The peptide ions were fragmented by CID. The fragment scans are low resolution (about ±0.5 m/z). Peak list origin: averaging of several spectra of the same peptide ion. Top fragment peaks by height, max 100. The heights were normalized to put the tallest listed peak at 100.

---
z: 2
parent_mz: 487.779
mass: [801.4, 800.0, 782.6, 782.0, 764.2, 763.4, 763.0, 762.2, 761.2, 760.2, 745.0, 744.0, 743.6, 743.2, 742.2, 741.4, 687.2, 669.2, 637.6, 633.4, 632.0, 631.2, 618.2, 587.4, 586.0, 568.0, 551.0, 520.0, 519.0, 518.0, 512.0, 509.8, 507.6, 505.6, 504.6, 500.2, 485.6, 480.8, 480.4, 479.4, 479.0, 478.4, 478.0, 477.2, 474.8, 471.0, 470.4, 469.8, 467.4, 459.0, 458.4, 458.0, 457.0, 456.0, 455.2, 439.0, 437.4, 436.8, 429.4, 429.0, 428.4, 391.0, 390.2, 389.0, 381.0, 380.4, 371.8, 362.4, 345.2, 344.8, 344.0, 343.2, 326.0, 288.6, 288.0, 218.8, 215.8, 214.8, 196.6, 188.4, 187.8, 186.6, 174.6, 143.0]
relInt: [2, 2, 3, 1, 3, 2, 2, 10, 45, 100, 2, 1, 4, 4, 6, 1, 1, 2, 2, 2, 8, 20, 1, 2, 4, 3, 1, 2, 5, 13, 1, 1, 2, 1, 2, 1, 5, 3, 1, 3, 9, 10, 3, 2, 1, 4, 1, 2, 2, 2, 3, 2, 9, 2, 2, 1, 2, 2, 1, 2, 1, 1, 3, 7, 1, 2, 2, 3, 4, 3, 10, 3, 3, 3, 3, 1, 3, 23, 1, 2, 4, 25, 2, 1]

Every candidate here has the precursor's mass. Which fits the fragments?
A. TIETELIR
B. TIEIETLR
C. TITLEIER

B fits best. Matches among the b and y ions: 9 for A, 13 for B and 6 for C.

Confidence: 99%
Assignments:
b2 214.8
y2 288.0
b3-H2O 326.0
b3 344.0
y3 389.0
b4 457.0
b4 M+1 458.0
precursor-H2O(2+) 478.4
y4 518.0
y4 M+1 519.0
b5-H2O 568.0
b5 586.0
y5 631.2
y6-H2O 742.2
y6 760.2
y6 M+1 761.2